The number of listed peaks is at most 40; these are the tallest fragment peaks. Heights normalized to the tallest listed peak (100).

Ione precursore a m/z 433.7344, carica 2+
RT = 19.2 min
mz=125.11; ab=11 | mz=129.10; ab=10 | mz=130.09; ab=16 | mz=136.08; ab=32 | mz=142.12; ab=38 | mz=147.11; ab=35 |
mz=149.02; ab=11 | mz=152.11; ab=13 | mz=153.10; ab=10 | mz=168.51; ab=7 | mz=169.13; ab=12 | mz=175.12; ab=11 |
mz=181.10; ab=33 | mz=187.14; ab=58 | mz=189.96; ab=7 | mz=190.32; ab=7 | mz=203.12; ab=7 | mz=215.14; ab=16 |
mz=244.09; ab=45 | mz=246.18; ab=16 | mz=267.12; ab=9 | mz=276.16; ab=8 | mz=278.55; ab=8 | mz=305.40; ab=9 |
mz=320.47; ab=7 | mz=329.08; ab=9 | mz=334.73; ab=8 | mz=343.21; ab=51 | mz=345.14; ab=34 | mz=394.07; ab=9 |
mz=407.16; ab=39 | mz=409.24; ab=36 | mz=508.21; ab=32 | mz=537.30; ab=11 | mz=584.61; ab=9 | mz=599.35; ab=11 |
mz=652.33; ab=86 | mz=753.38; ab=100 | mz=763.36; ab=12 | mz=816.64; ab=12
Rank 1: LTDQYVK
Est. probability: 0.99
Also possible: none in contention
Elemental formula: C39H63N9O13 | Calculated mass: 865.4545 Da | Error: -0.3 ppm | Intensity explained: 63% | Backbone bonds with an ion: 6 of 6 | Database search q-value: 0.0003 | Protein match: Ribosome-recycling factor (frr, A0A2K8UCN4) | Residues: 163-169 | Taxon: Candidatus Thiodictyon | Observed mass: 865.454 Da
Peak assignments:
147.11 y1
246.18 y2
409.24 y3
537.30 y4
652.33 y5
753.38 y6
215.14 b2
129.10 y1-H2O
130.09 y1-NH3
187.14 a2
244.09 internal-DQ
345.14 internal-TDQ
407.16 internal-DQY
508.21 internal-TDQY
136.08 imm Y

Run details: The origin of the sample is Candidatus Thiodictyon syntrophicum str. Cad16. The sample: strain: Cad16T; genome: GCA_002813775.1; material: cells from in situ dialysis bag culture; medium: autotrophic Pfennig's medium II; setting: Lake Cadagno chemocline, in situ. Protease used: trypsin. These are HCD spectra acquired on Q Exactive.